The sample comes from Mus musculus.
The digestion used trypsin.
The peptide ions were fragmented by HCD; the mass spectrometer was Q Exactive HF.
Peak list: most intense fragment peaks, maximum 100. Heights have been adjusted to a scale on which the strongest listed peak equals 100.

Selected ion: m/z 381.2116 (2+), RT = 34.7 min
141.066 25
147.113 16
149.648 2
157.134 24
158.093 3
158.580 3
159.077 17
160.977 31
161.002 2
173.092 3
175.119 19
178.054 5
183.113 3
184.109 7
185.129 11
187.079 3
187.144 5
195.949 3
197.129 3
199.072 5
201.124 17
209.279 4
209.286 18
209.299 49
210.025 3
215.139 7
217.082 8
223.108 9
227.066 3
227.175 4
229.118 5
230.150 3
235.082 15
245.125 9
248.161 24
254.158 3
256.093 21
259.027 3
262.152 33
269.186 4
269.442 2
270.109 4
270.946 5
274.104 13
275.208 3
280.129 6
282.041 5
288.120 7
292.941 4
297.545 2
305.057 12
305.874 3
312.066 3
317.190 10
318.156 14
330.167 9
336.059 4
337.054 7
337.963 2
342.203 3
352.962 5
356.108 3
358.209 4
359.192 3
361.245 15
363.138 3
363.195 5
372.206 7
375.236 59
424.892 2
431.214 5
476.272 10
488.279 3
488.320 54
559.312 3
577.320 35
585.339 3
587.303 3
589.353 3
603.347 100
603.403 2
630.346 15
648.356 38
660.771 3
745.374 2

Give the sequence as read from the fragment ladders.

The 2+ precursor at m/z 381.2116 corresponds to a neutral mass of 760.409 Da.

Reading from the C-terminal end, the y series starts at water plus a proton (19.018):
y1 175.119: +156.101 = R
y2 262.152: +87.033 = S
y3 375.236: +113.084 = L/I
y4 488.320: +113.084 = L/I
y5 603.347: +115.027 = D
Delta (MH+ - last y): 158.07 = a gap that fits A + S, or G + T (order open)

b ions: N-terminus first, starting mass one proton (1.007):
b2 159.077: +158.070 = a gap that fits A + S, or G + T (order open)
b3 274.104: +115.027 = D
b(n) 587.303: +313.199 = a gap (residues unknown)
Taking water and the last b ion from MH+ leaves 156.10 = R

What the steps support is (158.070 Da)DLLSR; they leave the rest open. L = Leu or Ile.

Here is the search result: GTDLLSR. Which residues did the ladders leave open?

Gap 158.070 -> GT (158.069)
Whole peptide: calculated 760.408 Da, measured 760.409.

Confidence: secure
Peak identities:
141.066: b2-H2O+
158.093: y1-NH3+
159.077: b2+
175.119: y1+
245.125: y2-NH3+
256.093: b3-H2O+
262.152: y2+
274.104: b3+
330.167: internal TDL
342.203: internal DLL
358.209: y3-NH3+
372.206: p-H2O++
375.236: y3+
488.320: y4+
559.312: a6+
585.339: y5-H2O+
587.303: b6+
603.347: y5+